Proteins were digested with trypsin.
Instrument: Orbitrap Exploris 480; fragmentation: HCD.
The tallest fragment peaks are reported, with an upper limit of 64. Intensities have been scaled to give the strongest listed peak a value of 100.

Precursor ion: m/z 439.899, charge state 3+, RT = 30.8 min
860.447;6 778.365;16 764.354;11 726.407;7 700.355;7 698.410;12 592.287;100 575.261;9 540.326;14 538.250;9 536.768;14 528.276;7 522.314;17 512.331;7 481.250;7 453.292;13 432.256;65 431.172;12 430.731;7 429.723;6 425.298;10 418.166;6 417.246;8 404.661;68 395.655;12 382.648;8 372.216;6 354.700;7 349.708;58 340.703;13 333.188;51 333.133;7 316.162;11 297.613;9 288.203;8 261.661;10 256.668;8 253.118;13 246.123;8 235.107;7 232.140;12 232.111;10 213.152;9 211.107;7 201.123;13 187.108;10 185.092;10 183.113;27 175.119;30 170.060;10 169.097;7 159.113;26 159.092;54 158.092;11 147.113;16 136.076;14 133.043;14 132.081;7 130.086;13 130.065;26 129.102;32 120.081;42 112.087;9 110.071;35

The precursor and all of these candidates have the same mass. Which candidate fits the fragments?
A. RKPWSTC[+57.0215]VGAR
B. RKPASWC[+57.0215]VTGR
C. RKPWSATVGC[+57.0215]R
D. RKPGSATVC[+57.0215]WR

The answer is RKPASWC[+57.0215]VTGR, option B. Matches (b and y ions) = 2 for A, 9 for B, 4 for C and 1 for D.

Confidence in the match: near certain
Interpreted peaks: imm R-NH3 at 112.087, imm C(cam) at 133.043, y1-NH3 at 158.092, imm W at 159.092, y1 at 175.119, y2 at 232.140, b5-H2O 2+ at 261.661, y3-NH3 at 316.162, y3 at 333.188, b6-H2O 2+ at 354.700, a4 at 425.298, y4 at 432.256, b4 at 453.292, a5 at 512.331, b5-H2O at 522.314, b5 at 540.326, y5-NH3 at 575.261, y5 at 592.287, a6 at 698.410, b6 at 726.407, y6 at 778.365